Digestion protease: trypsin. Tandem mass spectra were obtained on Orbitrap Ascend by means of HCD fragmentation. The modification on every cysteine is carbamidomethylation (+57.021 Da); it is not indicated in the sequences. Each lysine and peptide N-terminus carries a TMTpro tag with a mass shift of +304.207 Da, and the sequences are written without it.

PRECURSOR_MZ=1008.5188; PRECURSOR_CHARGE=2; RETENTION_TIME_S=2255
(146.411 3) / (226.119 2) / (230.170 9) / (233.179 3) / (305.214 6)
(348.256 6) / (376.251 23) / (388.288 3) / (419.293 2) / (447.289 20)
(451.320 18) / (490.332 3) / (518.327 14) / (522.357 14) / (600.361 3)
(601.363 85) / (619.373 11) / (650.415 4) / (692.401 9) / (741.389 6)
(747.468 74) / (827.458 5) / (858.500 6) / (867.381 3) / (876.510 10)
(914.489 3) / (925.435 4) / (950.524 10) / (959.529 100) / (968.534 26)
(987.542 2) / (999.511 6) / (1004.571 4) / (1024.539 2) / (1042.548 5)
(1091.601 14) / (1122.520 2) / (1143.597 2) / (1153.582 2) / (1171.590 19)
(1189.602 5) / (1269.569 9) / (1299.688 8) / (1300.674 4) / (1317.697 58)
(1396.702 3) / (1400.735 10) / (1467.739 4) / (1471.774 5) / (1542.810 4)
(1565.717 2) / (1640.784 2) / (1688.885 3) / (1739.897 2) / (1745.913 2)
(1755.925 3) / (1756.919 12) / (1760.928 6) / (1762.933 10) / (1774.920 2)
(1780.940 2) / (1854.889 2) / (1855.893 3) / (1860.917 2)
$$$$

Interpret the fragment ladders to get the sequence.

Precursor m/z = 1008.5188, charge = 2+, neutral mass = 2015.023 Da.

y ladder from the C-terminus, baseline water + proton = 19.018:
y1 451.320: +432.302 = K(+304.21)
y2 522.357: +71.037 = A
y3 650.415: +128.058 = Q
y4 747.468: +97.053 = P
y5 876.510: +129.042 = E
y6 1004.571: +128.061 = Q
y7 1091.601: +87.030 = S
y9 1317.697: +226.096 = a gap, perhaps E + P
y ion 1640.784: +323.087 = a gap, perhaps C(+57.02) + Y
The last y ion falls 375.25 short of MH+, which corresponds to A with the terminal +304.21

b-ion series, N-terminus onward, starting at 1.007 (a proton):
b1 376.251: +375.244 = A with the terminal +304.21
b2 447.289: +71.038 = A
b3 518.327: +71.038 = A
b ion 925.435: +407.108 = an unassigned stretch
b ion 1269.569: +344.134 = an unassigned stretch
b ion 1565.717: +296.148 = an unassigned stretch
From the last b ion up to MH+ less water: 432.30 = K(+304.21)

Given the precursor mass, the b ion at 518.327 and the y ion at 1317.697 break bonds that are 181.01 apart: T(+79.97)

So far the sequence reads AAAT[Phospho](226.096 Da)SQEPQAK, with masses in place of the unread parts.

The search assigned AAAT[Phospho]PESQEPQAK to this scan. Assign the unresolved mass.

PE accounts for the 226.096 gap (calc. 226.095).
Peptide mass: 2015.022 Da (calculated).

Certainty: very high
Fragment ions: y1 (451.32) | y2 (522.36) | y3 (650.42) | y4 (747.47) | y5 (876.51) | y6 (1004.57) | y7 (1091.60) | y9 (1317.70) | y12 (1640.78) | b1 (376.25) | b2 (447.29) | b3 (518.33) | b6 (925.44) | b9 (1269.57) | b12 (1565.72) | y5-H2O (858.50) | y6-NH3 (987.54) | y9-H2O (1299.69) | y9-NH3 (1300.67) | y10-H3PO4 (1400.74) | y11-H3PO4 (1471.77) | y12-H3PO4 (1542.81) | b4-H3PO4 (601.36) | b6-H3PO4 (827.46) | b7-H3PO4 (914.49) | b8-H3PO4 (1042.55) | b8-H2O (1122.52) | b9-H3PO4 (1171.59) | b11-H3PO4 (1396.70) | b12-H3PO4 (1467.74) | a1 (348.26) | a2 (419.29) | a3 (490.33) | precursor-H3PO4++ (959.53) | precursor-H2O++ (999.51) | internal PQ (226.12) | tag ion (305.21)